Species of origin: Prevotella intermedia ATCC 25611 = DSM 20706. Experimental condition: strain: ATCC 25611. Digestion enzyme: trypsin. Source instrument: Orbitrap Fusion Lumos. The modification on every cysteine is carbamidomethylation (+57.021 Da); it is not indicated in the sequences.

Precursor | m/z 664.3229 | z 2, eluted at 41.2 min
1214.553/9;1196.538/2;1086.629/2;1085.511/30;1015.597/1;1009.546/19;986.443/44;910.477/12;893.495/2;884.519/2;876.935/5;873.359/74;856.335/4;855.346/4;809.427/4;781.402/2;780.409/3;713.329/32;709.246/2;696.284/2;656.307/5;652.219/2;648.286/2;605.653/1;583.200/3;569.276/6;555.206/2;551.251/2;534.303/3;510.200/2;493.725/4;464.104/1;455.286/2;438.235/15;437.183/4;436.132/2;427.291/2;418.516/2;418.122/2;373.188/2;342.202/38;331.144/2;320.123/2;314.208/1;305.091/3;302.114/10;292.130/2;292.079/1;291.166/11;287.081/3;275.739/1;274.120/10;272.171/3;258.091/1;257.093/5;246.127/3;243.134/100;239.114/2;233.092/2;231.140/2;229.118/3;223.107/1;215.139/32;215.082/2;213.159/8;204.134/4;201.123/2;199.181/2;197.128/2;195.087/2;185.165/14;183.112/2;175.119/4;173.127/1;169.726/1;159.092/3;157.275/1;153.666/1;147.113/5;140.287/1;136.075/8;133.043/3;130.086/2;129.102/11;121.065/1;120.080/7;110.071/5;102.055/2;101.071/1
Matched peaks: [(243.134, "b2"), (873.359, "y8"), (986.443, "y9"), (342.202, "b3"), (215.139, "a2"), (713.329, "y7"), (1085.511, "y10"), (438.235, "y4"), (185.165, "int VI-CO"), (129.102, "y1-H2O"), (291.166, "y3"), (274.120, "int IC"), (1214.553, "y11"), (213.159, "int VI"), (120.080, "imm F"), (569.276, "y5"), (656.307, "y6"), (147.113, "y1"), (437.183, "y8^2+"), (856.335, "y8-NH3"), (204.134, "y2"), (855.346, "y8-H2O"), (493.725, "y9^2+"), (229.118, "int EV"), (287.081, "int CGS-H2O"), (246.127, "int IC-CO"), (305.091, "int CGS"), (133.043, "imm C(cam)"), (102.055, "imm E"), (201.123, "int EV-CO"), (331.144, "int ICG"), (1196.538, "y11-H2O"), (427.291, "a4"), (436.132, "int CGSM"), (455.286, "b4"), (130.086, "y1-NH3"), (292.130, "int FSG"), (373.188, "int VIC"), (314.208, "a3")]
Best match: IEVICGSMFSGK [very high, 99%]
Share of listed intensity explained: 78%
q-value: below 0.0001
Source protein: Thymidine kinase (tdk, A0A2A6EC20)
Residues: 17-28
Protein's organism: Prevotella intermedia
Measured neutral mass: 1326.631 Da